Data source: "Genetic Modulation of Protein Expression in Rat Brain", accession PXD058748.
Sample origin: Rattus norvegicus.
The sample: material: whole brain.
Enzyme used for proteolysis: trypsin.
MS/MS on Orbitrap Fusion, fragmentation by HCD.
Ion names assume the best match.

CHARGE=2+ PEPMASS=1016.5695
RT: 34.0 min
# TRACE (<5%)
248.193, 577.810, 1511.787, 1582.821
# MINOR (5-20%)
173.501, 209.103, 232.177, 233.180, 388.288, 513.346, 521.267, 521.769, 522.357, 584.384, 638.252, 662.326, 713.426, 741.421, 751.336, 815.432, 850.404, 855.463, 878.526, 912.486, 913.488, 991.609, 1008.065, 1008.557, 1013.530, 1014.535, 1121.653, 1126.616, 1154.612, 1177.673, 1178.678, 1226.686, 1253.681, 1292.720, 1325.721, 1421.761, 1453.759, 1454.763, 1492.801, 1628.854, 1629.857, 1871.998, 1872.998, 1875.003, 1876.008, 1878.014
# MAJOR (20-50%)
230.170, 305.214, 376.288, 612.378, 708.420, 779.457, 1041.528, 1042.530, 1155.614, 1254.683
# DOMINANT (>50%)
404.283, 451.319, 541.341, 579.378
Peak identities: y1 451.319 | y2 522.357 | y3 579.378 | y4 708.420 | y5 779.457 | y6 878.526 | y7 991.609 | y9 1177.673 | y13 1628.854 | b1 404.283 | b2 541.341 | b3 612.378 | b4 741.421 | b5 855.463 | b6 912.486 | b7 1041.528 | b7²⁺ 521.267 | b8 1154.612 | b8²⁺ 577.810 | b9 1253.681 | b11 1453.759 | a1 376.288 | a2 513.346 | a3 584.384 | a4 713.426 | a7 1013.530 | a8 1126.616 | precursor-NH3²⁺ 1008.065 | int(HA) 209.103 | whole tag 305.214 | b6 13C 913.488 | precursor-NH3²⁺ 13C 1008.557 | a7 13C 1014.535 | b7 13C 1042.530 | y9 13C 1178.678 | b9 13C 1254.683
Proposed sequence: [+304.2071]-VHAENGELVAEGAK[+304.2071]
Posterior probability: 0.99
Modified residues: a TMTpro tag on the N-terminus and a TMTpro tag on K14 | Monoisotopic mass: 2031.1246 Da | Share of listed intensity explained: 73% | Bond coverage: 13 of 13 | Species: Rattus norvegicus